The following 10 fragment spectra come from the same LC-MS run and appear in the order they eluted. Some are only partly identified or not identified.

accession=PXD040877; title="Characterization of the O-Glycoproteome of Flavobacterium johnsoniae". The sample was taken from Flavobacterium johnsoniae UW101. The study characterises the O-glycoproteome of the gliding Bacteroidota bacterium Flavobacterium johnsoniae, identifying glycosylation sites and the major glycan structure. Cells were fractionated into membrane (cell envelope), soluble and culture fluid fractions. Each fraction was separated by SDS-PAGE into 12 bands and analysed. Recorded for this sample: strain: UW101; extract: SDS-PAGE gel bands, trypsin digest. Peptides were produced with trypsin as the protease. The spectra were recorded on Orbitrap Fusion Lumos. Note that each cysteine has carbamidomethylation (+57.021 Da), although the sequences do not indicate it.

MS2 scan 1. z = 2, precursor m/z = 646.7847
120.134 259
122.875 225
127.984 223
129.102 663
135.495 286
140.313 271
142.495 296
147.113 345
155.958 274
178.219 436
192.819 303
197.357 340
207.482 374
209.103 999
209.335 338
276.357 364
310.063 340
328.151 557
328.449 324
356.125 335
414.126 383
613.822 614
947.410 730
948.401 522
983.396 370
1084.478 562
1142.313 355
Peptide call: HAHYDGSTNYK
Match confidence: 0.90
From protein: High-affinity nickel-transporter (Fjoh_3913, A5FCZ5)
Residues: 136-146
Peak labels:
129.10: y1-H2O
147.11: y1
209.10: b2
328.15: b3-H2O
947.41: y8
983.40: b9
1084.48: y9

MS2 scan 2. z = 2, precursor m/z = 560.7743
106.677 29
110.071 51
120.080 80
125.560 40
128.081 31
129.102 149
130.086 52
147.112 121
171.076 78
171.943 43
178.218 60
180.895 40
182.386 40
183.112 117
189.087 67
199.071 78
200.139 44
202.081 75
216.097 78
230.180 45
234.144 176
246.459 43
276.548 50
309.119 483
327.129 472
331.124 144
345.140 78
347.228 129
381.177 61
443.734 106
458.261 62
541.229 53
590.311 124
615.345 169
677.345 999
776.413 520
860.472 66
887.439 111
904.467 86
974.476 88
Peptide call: ESQVSNELSK
Match confidence: 0.99
From protein: Ribonuclease Y (rny, A5FNQ7)
Residues: 94-103
Peak labels:
129.10: y1-H2O
130.09: y1-NH3
147.11: y1
189.09: a2
199.07: b2-H2O
202.08: internal SN
216.10: internal SQ
234.14: y2
327.13: b3-H2O
331.12: internal SNE
345.14: b3
347.23: y3
443.73: y8-H2O++
458.26: y4-H2O
590.31: y5
677.35: y6
776.41: y7
887.44: y8-NH3
904.47: y8
974.48: y9-NH3

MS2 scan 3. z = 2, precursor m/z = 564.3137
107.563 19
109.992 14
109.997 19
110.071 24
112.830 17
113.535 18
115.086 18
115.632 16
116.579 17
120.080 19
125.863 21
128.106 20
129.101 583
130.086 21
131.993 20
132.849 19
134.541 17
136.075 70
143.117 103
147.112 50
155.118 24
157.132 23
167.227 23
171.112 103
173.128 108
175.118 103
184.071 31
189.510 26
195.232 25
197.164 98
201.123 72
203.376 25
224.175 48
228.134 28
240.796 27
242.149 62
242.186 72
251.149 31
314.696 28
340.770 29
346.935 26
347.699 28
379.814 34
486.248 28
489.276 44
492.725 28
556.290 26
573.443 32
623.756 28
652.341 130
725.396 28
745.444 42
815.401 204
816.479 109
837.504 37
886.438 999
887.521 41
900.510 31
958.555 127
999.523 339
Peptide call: KIAYYNSLR
Match confidence: 0.99
From protein: non-specific protein-tyrosine kinase (wzc, A5FN22)
Residues: 345-353
Peak labels:
136.08: Imm-Y
173.13: internal SL-CO
175.12: y1
201.12: internal SL
224.18: b2-H2O
242.19: b2
489.28: y4
652.34: y5
815.40: y6
886.44: y7
999.52: y8

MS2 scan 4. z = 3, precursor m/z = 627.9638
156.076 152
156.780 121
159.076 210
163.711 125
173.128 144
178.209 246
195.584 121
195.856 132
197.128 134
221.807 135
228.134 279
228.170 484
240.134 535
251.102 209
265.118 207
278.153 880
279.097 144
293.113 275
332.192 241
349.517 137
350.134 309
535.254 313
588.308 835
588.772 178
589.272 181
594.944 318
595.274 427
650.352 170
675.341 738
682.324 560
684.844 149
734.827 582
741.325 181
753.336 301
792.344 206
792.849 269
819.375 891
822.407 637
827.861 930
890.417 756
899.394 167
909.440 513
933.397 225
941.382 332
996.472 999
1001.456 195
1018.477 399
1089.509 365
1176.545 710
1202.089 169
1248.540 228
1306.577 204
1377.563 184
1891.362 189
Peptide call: VKADYESAQAHFQEMK
Match confidence: 0.99
From protein: Secretion protein HlyD family protein (Fjoh_1354, A5FK85)
Residues: 164-179
Peak labels:
228.17: b2
251.10: internal DY-CO
265.12: internal YE-CO
278.15: y2
279.10: internal DY
293.11: internal YE
350.13: internal ADY
535.25: y4
588.77: y10++
589.27: y10++ isotope
594.94: y15+++
595.27: y15+++ isotope
682.32: y5
734.83: y12++
792.34: y13++
792.85: y13++ isotope
819.38: y6
827.86: y14++
890.42: y7
1001.46: y8-NH3
1018.48: y8
1089.51: y9
1176.55: y10
Likely interfering peptide: GTVSSFSPATGSR, charge 2, m/z 627.31; its peaks: b2 159.08, y6 588.31, y7 675.34, y8 822.41, y9 909.44, y10 996.47

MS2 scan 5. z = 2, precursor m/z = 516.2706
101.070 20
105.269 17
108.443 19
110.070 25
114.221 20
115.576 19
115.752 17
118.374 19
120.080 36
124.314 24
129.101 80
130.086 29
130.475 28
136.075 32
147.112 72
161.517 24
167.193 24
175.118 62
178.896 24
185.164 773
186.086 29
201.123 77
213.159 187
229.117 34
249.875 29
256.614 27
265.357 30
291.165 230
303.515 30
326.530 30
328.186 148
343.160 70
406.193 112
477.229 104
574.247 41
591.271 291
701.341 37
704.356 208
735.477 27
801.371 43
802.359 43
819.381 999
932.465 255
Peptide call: VLDINADGSK
Match confidence: 0.99
From protein: Catalase-peroxidase (katG, A5FD11)
Residues: 649-658
Peak labels:
129.10: y1-H2O
130.09: y1-NH3
147.11: y1
185.16: a2
186.09: internal NA
201.12: internal LD-CO
213.16: b2
229.12: internal LD
291.17: y3
328.19: b3
343.16: internal DIN
406.19: y4
477.23: y5
574.25: y6-NH3
591.27: y6
704.36: y7
801.37: y8-H2O
802.36: y8-NH3
819.38: y8
932.47: y9

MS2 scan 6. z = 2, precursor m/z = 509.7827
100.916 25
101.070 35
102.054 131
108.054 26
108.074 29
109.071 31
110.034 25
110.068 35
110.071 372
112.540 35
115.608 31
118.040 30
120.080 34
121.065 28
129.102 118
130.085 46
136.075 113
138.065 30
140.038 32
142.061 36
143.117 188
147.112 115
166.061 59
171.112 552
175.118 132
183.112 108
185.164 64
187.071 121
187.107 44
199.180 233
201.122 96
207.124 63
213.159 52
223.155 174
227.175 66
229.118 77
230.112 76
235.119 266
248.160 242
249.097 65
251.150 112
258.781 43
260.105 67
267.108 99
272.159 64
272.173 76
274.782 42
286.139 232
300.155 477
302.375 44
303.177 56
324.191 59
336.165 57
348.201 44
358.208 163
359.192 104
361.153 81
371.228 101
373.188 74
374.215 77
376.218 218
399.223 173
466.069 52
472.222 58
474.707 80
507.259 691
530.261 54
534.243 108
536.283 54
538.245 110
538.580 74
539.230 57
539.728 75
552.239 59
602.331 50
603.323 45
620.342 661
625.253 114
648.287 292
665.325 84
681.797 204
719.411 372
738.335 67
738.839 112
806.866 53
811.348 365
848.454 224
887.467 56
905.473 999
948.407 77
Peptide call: LGEVIMQTK
Match confidence: 0.99
From protein: Ribonucleoside-diphosphate reductase, alpha chain (Fjoh_4065, A5FCJ4)
Residues: 112-120
Peak labels:
101.07: Imm-Q
102.05: Imm-E
129.10: y1-H2O
130.09: y1-NH3
143.12: a2
147.11: y1
171.11: b2
185.16: internal VI-CO
187.07: internal GE
201.12: internal EV-CO
213.16: internal VI
229.12: internal EV
230.11: internal QT
248.16: y2
260.11: internal MQ
272.16: a3
286.14: internal GEV
300.16: b3
358.21: y3-H2O
359.19: y3-NH3
361.15: internal MQT
371.23: a4
373.19: internal IMQ
376.22: y3
399.22: b4
507.26: y4
602.33: y5-H2O
620.34: y5
719.41: y6
848.45: y7
887.47: y8-H2O
905.47: y8
Likely interfering peptide: ILTPHILGDEHYNCAQR, charge 4, m/z 510.00; its peaks: y1 175.12, b2 227.18, y2 303.18, y3 374.22, y4 534.24, y5 648.29, y6 811.35, y7 948.41

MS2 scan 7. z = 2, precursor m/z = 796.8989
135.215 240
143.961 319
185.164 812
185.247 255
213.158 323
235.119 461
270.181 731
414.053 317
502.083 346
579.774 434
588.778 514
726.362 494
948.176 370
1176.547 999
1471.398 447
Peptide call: LVGFPHTDYISSEK
Match confidence: 0.90
From protein: Periplasmic binding protein (Fjoh_0083, A5FNV3)
Residues: 116-129
Peak labels:
185.16: a2
213.16: b2
235.12: internal PH
270.18: b3
579.77: y10-H2O++
588.78: y10++
726.36: y6
1176.55: y10

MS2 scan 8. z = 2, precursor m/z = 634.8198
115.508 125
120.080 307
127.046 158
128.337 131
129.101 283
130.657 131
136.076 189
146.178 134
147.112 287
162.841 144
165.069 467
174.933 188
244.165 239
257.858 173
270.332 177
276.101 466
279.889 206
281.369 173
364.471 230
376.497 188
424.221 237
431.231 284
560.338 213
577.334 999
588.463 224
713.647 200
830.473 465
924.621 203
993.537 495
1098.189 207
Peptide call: M[Oxidation]QYGPVPSFVK
Match confidence: 0.90
From protein: Antitoxin SocA-like Panacea domain-containing protein (Fjoh_3615, A5FDU0)
Residues: 57-67
Peak labels:
120.08: Imm-F
129.10: y1-H2O
136.08: Imm-Y
147.11: y1
276.10: b2
431.23: internal VPSF
577.33: y5
830.47: y8
993.54: y9

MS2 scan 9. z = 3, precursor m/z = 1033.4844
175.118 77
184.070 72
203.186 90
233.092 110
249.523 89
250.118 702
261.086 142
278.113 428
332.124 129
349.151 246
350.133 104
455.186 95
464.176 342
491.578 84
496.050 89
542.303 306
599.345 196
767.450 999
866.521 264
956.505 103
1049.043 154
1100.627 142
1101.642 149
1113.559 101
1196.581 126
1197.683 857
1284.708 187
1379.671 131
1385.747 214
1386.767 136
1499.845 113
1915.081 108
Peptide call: NYADIM[Oxidation]TEGEMEAELTSPPHVPKPVGNR
Match confidence: 0.50
Runners-up: NYADIMTEGEM[Oxidation]EAELTSPPHVPKPVGNR [0.35]
These differ only in where the modification sits.
From protein: Copper-containing nitrite reductase (Fjoh_2418, A5FH74)
Residues: 32-59
Peak labels under the best match:
175.12: y1
250.12: a2
261.09: b2-NH3
278.11: b2
332.12: b3-NH3
349.15: b3
350.13: internal YAD
464.18: b4
542.30: y5
599.35: y11++
767.45: y7
866.52: y8
1100.63: y10
1197.68: y11
1284.71: y12

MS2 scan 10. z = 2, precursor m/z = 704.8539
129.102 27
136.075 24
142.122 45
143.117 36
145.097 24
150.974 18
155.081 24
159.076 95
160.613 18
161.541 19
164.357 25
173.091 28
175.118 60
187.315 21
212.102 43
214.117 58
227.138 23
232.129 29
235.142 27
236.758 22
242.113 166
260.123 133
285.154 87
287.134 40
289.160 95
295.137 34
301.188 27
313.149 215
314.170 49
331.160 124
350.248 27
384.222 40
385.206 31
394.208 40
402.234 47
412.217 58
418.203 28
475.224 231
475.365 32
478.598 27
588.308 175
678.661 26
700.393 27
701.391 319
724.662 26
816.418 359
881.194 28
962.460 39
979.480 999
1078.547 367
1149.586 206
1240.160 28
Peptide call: TGTAVYDLLGENR
Match confidence: 0.99
From protein: Candidate beta-glycosyltransferase Glycosyltransferase family 2 (Fjoh_0343, A5FN38)
Residues: 196-208
Peak labels:
136.08: Imm-Y
145.10: internal TA-CO
155.08: internal TA-H2O
159.08: b2
173.09: internal TA
175.12: y1
232.13: a3
242.11: b3-H2O
260.12: b3
289.16: y2
313.15: b4-H2O
331.16: b4
412.22: b5-H2O
418.20: y3
475.22: y4
588.31: y5
701.39: y6
816.42: y7
962.46: y8-NH3
979.48: y8
1078.55: y9
1149.59: y10